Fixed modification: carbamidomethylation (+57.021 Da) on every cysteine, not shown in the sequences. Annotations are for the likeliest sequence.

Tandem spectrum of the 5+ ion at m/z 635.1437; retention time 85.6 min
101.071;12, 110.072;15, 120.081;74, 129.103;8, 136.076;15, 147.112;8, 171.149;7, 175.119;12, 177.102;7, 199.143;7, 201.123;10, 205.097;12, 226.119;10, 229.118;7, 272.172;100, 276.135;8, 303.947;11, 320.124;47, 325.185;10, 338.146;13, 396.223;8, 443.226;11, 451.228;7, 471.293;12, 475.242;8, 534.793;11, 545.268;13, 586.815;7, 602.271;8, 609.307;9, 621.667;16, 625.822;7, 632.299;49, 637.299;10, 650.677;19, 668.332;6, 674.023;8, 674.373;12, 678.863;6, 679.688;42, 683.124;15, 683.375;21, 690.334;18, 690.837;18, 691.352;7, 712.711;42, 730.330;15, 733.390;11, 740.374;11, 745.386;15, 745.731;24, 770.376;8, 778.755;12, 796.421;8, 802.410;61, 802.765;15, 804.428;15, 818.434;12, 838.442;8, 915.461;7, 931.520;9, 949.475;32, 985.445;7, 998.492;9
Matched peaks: y1 (175.119), y13++ (796.421), y16+++ (621.667), y17+++ (650.677), y18+++ (679.688), y19+++ (712.711), y20+++ (745.731), y21+++ (778.755), b5 (443.226), b7 (668.332), b9 (838.442), internal VPQ (325.185), internal PQVA (396.223), Q immonium (101.071), H immonium (110.072)
Top candidate: ASQGVPQVAVVVSSGLTEDHIREPAEALRR
P(correct): 90%
Formula: C135H227N43O45
Share of listed intensity explained: 23%
Bond coverage: 10 of 29
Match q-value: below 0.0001
Protein's organism: Mus musculus
Measured neutral mass: 3170.682 Da
Likely interfering peptide: DGFFGLSASDPR (2+), giving y2 (272.172), b3 (320.124), y5 (545.268), y6 (632.299), b6 (637.299), y7 (745.386), y8 (802.410), y9 (949.475)

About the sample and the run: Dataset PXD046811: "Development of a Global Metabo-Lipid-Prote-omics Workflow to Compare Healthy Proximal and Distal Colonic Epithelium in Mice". The sample was taken from Mus musculus. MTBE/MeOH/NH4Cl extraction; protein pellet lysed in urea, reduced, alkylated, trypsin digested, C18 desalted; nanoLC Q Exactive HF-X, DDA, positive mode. Sample details: genotype: wild type; health: healthy. The protease used was trypsin. Mass spectrometer Q Exactive HF-X, fragmentation HCD.